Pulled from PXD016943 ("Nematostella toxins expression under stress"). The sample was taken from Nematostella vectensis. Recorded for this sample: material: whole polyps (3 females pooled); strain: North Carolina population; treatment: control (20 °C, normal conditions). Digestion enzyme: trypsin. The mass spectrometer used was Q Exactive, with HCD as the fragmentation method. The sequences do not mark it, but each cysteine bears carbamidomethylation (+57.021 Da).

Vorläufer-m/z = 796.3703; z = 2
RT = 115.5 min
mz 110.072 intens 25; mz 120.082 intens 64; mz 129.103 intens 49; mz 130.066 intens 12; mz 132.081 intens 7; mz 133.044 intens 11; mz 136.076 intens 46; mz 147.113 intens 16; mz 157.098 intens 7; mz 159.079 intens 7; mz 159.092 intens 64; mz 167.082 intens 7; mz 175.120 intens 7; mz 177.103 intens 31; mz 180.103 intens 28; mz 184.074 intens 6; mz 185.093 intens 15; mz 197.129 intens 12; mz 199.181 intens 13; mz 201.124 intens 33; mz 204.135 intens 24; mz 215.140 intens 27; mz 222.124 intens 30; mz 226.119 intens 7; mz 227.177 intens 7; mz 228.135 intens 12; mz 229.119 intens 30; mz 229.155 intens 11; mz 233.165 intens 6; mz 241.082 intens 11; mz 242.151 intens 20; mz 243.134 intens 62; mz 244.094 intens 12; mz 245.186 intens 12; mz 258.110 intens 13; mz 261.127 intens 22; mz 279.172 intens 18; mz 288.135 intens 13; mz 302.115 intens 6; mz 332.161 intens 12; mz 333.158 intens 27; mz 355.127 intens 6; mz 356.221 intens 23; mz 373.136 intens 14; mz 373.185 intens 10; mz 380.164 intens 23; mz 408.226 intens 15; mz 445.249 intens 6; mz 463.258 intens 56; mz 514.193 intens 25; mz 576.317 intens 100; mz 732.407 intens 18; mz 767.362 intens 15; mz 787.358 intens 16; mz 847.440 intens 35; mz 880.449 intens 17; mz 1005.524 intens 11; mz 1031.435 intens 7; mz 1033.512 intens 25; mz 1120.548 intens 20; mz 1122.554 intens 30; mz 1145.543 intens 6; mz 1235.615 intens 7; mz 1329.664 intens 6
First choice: QEDWWDGVPAGFGK
Probability correct: 99%
PTMs: none | Calculated mass: 1590.7103 Da | Mass error: +9.9 ppm | Explained intensity: 38% | Protein match: Dimethylglycine dehydrogenase, mitochondrial (NEMVEDRAFT_v1g243380, A7S7H8) | Location: 324-337 | Observed mass: 1590.726 Da
Ion assignments:
- 576.317: y6+
- 120.082: immonium F
- 159.092: immonium W
- 129.103: y1-H2O+
- 847.440: y9+
- 333.158: int(AGFG)
- 1033.512: y10+
- 204.135: y2+
- 732.407: y8+
- 147.113: y1+
- 787.358: p-H2O++
- 408.226: y4+
- 373.136: b3+
- 258.110: b2+
- 241.082: b2-NH3+
- 226.119: int(PAG)
- 355.127: b3-H2O+